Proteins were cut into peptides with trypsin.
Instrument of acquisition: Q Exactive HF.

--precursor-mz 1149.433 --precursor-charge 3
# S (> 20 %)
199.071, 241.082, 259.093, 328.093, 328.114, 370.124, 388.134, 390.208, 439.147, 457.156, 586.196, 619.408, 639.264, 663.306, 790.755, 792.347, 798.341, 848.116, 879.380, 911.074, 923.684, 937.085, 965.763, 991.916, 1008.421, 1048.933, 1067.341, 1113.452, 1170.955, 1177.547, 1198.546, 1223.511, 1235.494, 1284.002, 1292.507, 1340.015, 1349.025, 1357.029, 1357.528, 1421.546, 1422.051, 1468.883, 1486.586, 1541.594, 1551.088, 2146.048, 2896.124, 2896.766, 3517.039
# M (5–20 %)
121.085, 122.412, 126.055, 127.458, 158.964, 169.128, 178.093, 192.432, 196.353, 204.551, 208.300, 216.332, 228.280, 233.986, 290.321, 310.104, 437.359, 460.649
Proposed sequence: ESEEEEEDQDEDEEQDKESQESEGSESQR picked at isotope +1
Confidence: 75%
Competing matches: ESEEEEEDQ[Deamidated]DEDEEQDKESQESEGSESQR (10%); none of these (15%)
Either deamidation, or the instrument picked a heavier isotope.
Precursor neutral mass: 3445.277 Da (M+1 peak)
What each peak is, assuming the first: [(390.208, "y3 +SQR"), (663.306, "y6 +GSE"), (792.347, "y7 +E"), (879.380, "y8 +S"), (1008.421, "y9 +E"), (1223.511, "y11 +SQ"), (798.341, "y14²⁺ +DKE"), (1048.933, "y18²⁺"), (1113.452, "y19²⁺ +E"), (1170.955, "y20²⁺ +D"), (1292.507, "y22²⁺ +DQ"), (1357.029, "y23²⁺ +E"), (1421.546, "y24²⁺ +E"), (1284.002, "y22-NH3²⁺"), (1541.594, "y26-H2O²⁺"), (199.071, "b2-H2O"), (328.114, "b3-H2O"), (457.156, "b4-H2O"), (586.196, "b5-H2O"), (241.082, "internal-EE-H2O"), (259.093, "internal-EE"), (370.124, "internal-EEE-H2O"), (388.134, "internal-EEE"), (1357.528, "y23²⁺ iso1"), (1422.051, "y24²⁺ iso1")]